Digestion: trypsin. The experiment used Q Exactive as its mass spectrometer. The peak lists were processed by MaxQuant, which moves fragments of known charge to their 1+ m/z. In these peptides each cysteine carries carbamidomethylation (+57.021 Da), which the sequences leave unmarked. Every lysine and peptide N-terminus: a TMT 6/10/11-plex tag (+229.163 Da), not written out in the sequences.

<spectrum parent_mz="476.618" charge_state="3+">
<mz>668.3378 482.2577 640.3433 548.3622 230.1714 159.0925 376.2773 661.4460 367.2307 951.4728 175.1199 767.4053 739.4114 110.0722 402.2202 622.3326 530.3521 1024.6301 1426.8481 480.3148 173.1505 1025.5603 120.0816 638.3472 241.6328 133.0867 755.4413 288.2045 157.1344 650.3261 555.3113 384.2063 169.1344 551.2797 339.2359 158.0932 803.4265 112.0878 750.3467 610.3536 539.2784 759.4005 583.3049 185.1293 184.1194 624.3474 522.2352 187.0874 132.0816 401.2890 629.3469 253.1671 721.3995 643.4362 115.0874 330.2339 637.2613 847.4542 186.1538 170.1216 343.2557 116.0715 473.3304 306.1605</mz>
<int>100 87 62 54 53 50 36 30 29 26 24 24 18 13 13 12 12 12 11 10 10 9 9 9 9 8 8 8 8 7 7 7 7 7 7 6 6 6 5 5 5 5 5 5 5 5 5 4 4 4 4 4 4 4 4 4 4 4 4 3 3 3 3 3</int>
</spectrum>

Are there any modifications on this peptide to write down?
Negative.

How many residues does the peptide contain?
Length: 8 residues.

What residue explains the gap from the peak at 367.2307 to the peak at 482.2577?
They sit 115.0270 apart, and that matches aspartate (D) (residue mass 115.0269).

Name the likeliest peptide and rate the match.
HDWVLATK (high)

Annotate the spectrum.
668.3378 (b3+), 482.2577 (b2+), 640.3433 (a3+), 548.3622 (y3+), 230.1714 (intact tag), 159.0925 (imm(W)), 376.2773 (y1+), 661.4460 (y4+), 367.2307 (b1+), 767.4053 (b4+), 739.4114 (a4+), 110.0722 (imm(H)), 530.3521 (y3-H2O+), 241.6328 (b2++), 157.1344 (internal-LA-CO), 650.3261 (b3-H2O+), 384.2063 (b4++), 339.2359 (a1+), 185.1293 (internal-LA), 184.1194 (b1++), 643.4362 (y4-H2O+)